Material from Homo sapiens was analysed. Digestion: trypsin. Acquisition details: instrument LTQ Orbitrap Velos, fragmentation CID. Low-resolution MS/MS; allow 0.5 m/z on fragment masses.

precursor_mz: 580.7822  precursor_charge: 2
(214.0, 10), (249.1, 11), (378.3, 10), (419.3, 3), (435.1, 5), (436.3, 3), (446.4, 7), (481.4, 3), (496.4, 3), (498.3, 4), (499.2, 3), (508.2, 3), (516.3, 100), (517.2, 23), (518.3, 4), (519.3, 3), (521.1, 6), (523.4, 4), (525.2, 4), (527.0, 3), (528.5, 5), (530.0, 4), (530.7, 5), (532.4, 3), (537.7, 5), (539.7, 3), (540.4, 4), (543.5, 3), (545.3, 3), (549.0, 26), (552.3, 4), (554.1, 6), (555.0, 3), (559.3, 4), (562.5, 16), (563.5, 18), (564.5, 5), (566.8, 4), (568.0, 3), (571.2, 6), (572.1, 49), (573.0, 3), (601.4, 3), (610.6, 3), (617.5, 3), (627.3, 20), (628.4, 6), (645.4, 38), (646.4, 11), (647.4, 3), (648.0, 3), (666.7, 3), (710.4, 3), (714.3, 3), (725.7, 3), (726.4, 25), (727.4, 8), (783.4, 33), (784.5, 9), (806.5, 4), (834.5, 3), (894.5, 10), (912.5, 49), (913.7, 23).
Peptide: TM(+15.99)EGPLPSNAK, 99%
Modified residues: oxidation on M2; Theoretical neutral mass: 1159.5543 Da; Mass error: -3.9 ppm; Matched intensity: 66%; Order not fixed by the main ion series: T1-M2, P5-L6, S8-K11
Peak annotations:
249.1	b2
378.3	b3
419.3	y4
435.1	b4
498.3	y5-H2O
516.3	y5
517.2	y5 13C
572.1	precursor-H2O++
627.3	b6-H2O
628.4	b6-H2O 13C
645.4	b6
646.4	b6 13C
726.4	y7
727.4	y7 13C
783.4	y8
784.5	y8 13C
894.5	y9-H2O
912.5	y9
913.7	y9 13C